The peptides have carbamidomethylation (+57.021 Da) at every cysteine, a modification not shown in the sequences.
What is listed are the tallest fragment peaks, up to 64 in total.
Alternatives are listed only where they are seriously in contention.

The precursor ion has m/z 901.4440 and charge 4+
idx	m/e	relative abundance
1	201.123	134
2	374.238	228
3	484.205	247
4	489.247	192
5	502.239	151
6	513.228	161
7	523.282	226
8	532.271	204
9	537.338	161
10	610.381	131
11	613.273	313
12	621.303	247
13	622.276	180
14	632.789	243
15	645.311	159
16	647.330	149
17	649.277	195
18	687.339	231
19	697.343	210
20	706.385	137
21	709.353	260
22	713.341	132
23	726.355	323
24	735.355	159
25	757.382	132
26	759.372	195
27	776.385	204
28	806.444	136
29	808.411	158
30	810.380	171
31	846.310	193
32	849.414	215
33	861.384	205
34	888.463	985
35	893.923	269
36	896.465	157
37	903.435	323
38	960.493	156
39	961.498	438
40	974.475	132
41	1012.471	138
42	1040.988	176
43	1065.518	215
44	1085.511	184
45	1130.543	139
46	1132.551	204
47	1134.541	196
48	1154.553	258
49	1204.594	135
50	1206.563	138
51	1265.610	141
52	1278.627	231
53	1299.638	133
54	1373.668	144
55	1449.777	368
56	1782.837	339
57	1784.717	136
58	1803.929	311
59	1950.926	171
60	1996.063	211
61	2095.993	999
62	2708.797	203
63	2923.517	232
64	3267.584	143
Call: TFPNHYTIVTGLYPESHGIIDNNMYDVHLNK
Reliability: 90%
Modified residues: none | Mass error: +4.7 ppm | Matched intensity: 28% | Backbone bonds with an ion: 8 of 30 | Source protein: Ectonucleotide pyrophosphatase/phosphodiesterase family member 3 (Enpp3, Q6DYE8) | Position in protein: 205-235 | Species: Mus musculus | Neutral mass: 3601.747 Da | Order not shown by the fragments: T1-T7, G11-Y13, P14-S16, H17-M24, Y25-H28, L29-K31
Assigned peaks:
374.238  y3
888.463  y7
1782.837  y15
2095.993  y18
810.380  y21(3+)
1265.610  y22(2+)
861.384  b7
974.475  b8
1206.563  y21-NH3(2+)
613.273  internal-PNHYT
726.355  internal-PNHYTI

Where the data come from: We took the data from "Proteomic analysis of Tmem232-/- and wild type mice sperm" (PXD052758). Material from Mus musculus was analysed. Sample details: material: sperm from caudal epididymis; time: 8 weeks old; multiplexed genotypes: Tmem232 knockout and wild type. Protease: trypsin. Instrument | timsTOF Pro. Fragments with a clear isotope pattern were recalculated as singly charged ions.